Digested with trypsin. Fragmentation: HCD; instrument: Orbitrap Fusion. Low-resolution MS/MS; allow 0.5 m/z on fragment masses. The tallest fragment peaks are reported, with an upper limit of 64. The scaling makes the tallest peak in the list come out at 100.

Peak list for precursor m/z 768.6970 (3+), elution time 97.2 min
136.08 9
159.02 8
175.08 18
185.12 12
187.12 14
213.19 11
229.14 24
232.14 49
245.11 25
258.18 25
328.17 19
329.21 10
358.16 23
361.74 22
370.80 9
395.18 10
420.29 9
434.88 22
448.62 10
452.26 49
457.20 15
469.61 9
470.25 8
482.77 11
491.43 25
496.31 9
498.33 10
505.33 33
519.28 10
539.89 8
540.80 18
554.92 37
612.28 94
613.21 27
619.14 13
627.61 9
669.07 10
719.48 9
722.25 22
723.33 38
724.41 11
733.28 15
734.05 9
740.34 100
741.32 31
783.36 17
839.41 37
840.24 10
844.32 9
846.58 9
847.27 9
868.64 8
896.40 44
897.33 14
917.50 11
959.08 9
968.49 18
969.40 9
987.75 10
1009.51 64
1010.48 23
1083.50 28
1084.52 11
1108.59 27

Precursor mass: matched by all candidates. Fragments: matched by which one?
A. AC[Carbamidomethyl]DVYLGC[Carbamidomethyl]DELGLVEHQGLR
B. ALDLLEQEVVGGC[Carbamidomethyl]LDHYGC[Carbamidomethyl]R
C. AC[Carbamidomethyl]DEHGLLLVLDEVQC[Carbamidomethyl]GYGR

C; AC[Carbamidomethyl]DEHGLLLVLDEVQC[Carbamidomethyl]GYGR. The b and y ion matches total 3 for A, 5 for B and 21 for C.

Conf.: secure
Annotated peaks: 136.08 is imm Y, 175.08 is y1, 232.14 is y2 or b2, 370.80 is y6²⁺, 395.18 is y3, 420.29 is y7²⁺, 452.26 is y4, 505.33 is b9²⁺, 554.92 is b10²⁺, 612.28 is y5, 669.07 is b12²⁺, 723.33 is y6-NH3, 724.41 is y6-NH3 M+1, 733.28 is b13²⁺, 740.34 is y6, 741.32 is y6 M+1, 783.36 is b7, 839.41 is y7, 840.24 is y7 M+1, 846.58 is y15²⁺, 847.27 is b15²⁺, 896.40 is b8, 897.33 is b8 M+1, 968.49 is y8, 969.40 is y8 M+1, 1009.51 is b9, 1010.48 is b9 M+1, 1083.50 is y9, 1084.52 is y9 M+1, 1108.59 is b10